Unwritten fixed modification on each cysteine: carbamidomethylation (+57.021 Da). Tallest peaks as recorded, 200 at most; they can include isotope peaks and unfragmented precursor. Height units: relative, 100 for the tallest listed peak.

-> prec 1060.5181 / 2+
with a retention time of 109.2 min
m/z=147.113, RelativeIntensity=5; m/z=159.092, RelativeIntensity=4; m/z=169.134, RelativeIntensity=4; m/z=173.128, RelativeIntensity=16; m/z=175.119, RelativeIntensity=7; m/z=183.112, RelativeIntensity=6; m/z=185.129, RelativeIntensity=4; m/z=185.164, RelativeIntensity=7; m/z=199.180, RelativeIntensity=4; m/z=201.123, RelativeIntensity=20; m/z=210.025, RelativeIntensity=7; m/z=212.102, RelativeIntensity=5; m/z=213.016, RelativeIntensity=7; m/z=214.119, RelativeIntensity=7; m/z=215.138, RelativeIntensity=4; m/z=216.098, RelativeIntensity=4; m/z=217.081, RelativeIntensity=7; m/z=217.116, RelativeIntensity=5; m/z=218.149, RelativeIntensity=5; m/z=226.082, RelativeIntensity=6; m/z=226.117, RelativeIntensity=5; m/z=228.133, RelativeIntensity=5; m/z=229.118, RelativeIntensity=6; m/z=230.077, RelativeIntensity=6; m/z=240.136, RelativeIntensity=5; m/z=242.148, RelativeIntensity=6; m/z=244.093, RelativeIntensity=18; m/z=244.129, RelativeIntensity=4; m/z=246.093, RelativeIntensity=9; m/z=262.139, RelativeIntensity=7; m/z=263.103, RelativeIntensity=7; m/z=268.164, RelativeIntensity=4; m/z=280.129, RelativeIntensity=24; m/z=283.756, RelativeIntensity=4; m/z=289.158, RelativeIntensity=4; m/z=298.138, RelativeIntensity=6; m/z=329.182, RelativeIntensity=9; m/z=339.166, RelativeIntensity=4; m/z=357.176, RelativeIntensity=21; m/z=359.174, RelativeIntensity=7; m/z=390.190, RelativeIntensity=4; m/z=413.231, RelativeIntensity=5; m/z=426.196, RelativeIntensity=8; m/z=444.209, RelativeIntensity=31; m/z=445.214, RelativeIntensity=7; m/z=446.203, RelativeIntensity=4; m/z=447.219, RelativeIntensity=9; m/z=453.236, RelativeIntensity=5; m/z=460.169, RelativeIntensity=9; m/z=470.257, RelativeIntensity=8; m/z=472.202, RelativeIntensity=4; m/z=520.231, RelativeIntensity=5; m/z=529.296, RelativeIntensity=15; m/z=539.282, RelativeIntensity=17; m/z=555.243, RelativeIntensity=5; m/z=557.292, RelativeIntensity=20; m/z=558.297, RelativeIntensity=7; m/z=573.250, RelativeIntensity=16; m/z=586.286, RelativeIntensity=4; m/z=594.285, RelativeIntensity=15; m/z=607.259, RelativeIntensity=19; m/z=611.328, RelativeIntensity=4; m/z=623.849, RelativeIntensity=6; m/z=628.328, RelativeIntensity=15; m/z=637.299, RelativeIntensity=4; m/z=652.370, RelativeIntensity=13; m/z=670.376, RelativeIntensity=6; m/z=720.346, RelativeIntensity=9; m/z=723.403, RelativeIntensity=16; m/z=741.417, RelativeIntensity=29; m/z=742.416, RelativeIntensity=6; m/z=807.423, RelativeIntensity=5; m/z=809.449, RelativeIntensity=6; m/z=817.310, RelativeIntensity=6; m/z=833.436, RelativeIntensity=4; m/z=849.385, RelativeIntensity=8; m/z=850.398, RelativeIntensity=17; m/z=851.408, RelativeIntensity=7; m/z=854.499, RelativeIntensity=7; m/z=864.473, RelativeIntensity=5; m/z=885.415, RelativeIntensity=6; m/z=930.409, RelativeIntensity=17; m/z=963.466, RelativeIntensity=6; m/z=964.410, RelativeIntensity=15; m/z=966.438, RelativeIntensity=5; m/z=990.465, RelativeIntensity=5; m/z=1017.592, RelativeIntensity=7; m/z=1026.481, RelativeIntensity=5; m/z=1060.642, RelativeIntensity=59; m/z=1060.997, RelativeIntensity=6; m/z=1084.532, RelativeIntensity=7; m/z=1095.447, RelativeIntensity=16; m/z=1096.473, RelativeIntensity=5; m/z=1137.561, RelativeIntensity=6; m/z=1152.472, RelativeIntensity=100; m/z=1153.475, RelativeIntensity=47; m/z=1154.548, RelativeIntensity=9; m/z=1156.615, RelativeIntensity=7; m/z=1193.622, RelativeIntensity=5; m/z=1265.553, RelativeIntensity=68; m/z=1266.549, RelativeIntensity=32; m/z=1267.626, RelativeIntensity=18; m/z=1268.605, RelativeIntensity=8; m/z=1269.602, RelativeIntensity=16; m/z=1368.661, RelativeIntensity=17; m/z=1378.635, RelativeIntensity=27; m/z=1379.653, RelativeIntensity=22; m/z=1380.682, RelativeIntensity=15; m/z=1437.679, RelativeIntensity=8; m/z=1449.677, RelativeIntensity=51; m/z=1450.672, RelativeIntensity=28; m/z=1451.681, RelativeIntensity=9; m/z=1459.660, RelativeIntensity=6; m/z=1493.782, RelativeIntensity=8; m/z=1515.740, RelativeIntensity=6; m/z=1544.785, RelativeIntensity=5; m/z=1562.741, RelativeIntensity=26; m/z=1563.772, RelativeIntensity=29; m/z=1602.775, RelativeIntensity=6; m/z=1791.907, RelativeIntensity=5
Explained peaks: 1152.472 (y10), 1265.553 (y11), 1449.677 (y13), 1153.475 (y10 iso1), 1266.549 (y11 iso1), 444.209 (b4), 741.417 (b7), 1450.672 (y13 iso1), 1378.635 (y12), 357.176 (int(LQD)), 201.123 (b2), 557.292 (b5), 607.259 (y5), 244.093 (int(QD)), 539.282 (b5-H2O), 723.403 (b7-H2O), 1095.447 (y9), 173.128 (a2), 964.410 (y8), 529.296 (a5), 652.370 (b6-H2O), 720.346 (y6), 329.182 (b3), 1451.681 (y13 iso2), 426.196 (b4-H2O), 849.385 (y7), 262.139 (y2), 217.081 (int(SE)), 445.214 (b4 iso1), 854.499 (b8), 558.297 (b5 iso1), 229.118 (int(DI)), 742.416 (b7 iso1), 670.376 (b6), 242.148 (int(LQ)), 183.112 (b2-H2O), 147.113 (y1), 216.098 (int(QD-CO)), 244.129 (y2-H2O), 185.129 (int(IA))
Peptide call: SLQDIIAILGMDELSEEDK picked at isotope +1 (90%)
Elemental formula: C90H151N21O35S
Monoisotopic mass: 2118.0402 Da
Explained intensity: 52%
Bonds covered: 15 of 18
Source protein: ATP synthase F(1) complex subunit beta, mitochondrial (ATP5F1B, P06576)
Measured neutral mass: 2119.022 Da (M+1 peak)
Order not fixed by the main ion series: S1-L2, S15-E17

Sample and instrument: The sample originates from Homo sapiens. Sample conditions: material: lung tissue; clinical group: lung adenocarcinoma tumor; method: nanoLC-MS/MS, Q Exactive Plus, data-dependent, label-free. Cleavage enzyme: trypsin. The fragmentation method was HCD.